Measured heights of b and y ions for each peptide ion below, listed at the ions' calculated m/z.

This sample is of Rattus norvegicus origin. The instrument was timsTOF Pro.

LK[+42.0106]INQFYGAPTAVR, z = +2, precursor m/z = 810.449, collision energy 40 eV
274.187|0.11 y2
284.197|0.51 b2
345.224|0.02 y3
397.281|0.31 b3
446.272|0.07 y4
511.324|0.20 b4
543.325|0.55 y5
614.362|0.22 y6
639.382|0.16 b5
671.383|1.00 y7
786.451|0.27 b6
834.447|0.53 y8
949.514|0.07 b7
981.515|0.35 y9
1006.536|0.06 b8
1077.573|0.08 b9
1109.574|0.16 y10
1223.617|0.14 y11
1275.673|0.09 b11
1336.701|0.08 y12
1445.779|0.01 b13

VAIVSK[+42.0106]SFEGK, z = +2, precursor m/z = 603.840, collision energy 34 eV
284.197|0.25 b3
333.177|0.17 y3
383.265|0.16 b4
470.297|0.12 b5
480.245|0.28 y4
567.277|0.33 y5
640.403|0.17 b6
727.435|0.10 b7
737.383|0.29 y6
824.415|1.00 y7
923.483|0.61 y8
1003.546|0.17 b9
1036.567|0.10 y9
1060.567|0.29 b10
1107.604|0.23 y10

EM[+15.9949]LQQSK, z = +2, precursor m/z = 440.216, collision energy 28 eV
234.145|0.22 y2
277.085|0.16 b2
362.203|0.45 y3
390.169|0.09 b3
490.262|0.46 y4
603.346|1.00 y5
646.286|0.10 b5
733.319|0.14 b6
750.381|0.16 y6

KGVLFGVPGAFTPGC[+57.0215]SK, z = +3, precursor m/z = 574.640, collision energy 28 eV
394.175|0.17 y3
451.197|0.75 y4
463.777|0.37 b10^2+
511.242|1.00 y10^2+
545.345|0.20 b5
548.250|0.92 y5
587.835|0.40 b12^2+
602.366|0.12 b6
649.297|0.48 y6
701.434|0.86 b7
796.366|0.42 y7
855.509|0.35 b9
924.424|0.18 y9
926.546|0.29 b10
1021.477|0.06 y10
1073.614|0.40 b11
1174.662|0.24 b12

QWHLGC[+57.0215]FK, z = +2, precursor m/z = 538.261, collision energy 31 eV
294.181|0.51 y2
452.204|0.15 b3
454.212|0.92 y3
511.233|1.00 y4
565.288|0.30 b4
622.310|0.13 b5
624.317|0.40 y5
761.376|1.00 y6
782.340|0.44 b6
947.456|0.28 y7

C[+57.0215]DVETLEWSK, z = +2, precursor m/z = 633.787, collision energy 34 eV
276.065|0.94 b2
375.133|0.56 b3
549.267|0.62 y4
662.351|0.48 y5
763.398|1.00 y6
892.441|0.58 y7
991.509|0.36 y8
1106.536|0.10 y9

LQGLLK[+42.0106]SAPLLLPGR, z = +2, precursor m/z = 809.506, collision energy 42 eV
232.140|0.12 y2
242.150|0.56 b2
299.171|0.78 b3
329.193|1.00 y3
412.255|0.46 b4
442.277|0.57 y4
525.340|0.26 b5
555.361|0.11 y5
668.445|0.40 y6
695.445|0.22 b6
765.498|0.87 y7
782.477|0.26 b7
836.535|0.42 y8
853.514|0.36 b8
923.567|1.00 y9
1063.651|0.05 b10
1093.673|0.43 y10
1176.735|0.31 b11
1206.757|0.05 y11
1289.819|0.06 b12
1319.841|0.16 y12
1376.862|0.18 y13

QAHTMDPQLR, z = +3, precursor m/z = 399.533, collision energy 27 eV
257.161|1.00 y4^2+
288.203|0.48 y2
337.162|0.56 b3
391.169|0.42 b7^2+
416.262|0.42 y3
513.314|0.58 y4
534.766|0.60 y9^2+
569.250|0.31 b5
628.341|0.54 y5
684.277|0.56 b6
759.382|0.33 y6
860.429|0.15 y7